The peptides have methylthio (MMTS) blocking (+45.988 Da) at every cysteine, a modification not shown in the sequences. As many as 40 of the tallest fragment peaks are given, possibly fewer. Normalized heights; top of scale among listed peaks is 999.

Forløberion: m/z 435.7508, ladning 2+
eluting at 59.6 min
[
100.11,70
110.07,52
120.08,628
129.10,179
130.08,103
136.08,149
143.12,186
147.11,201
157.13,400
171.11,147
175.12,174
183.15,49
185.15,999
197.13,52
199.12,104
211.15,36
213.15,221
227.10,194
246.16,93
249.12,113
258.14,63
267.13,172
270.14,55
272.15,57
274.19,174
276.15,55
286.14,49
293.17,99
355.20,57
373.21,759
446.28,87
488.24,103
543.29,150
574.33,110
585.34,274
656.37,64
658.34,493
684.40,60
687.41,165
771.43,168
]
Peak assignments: 373.21 -> y3 | 658.34 -> y6 | 147.11 -> y1 | 771.43 -> y7 | 258.14 -> y2-18 | 355.20 -> y3-18 | 276.15 -> y2 | 286.14 -> GLD internal
Candidate: VLGLDPEK
Match probability: 99%
Elemental formula: C39H67N9O13 | Calculated mass: 869.4858 Da | Neutral mass: 869.487 Da

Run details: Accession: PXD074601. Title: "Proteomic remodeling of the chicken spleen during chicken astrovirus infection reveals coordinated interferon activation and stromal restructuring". Origin (species): Gallus gallus. Experimental condition: strain: specific-pathogen-free White Leghorn; material: spleen; time: 4 days post-infection. Cleaved with trypsin. Instrument | Q Exactive.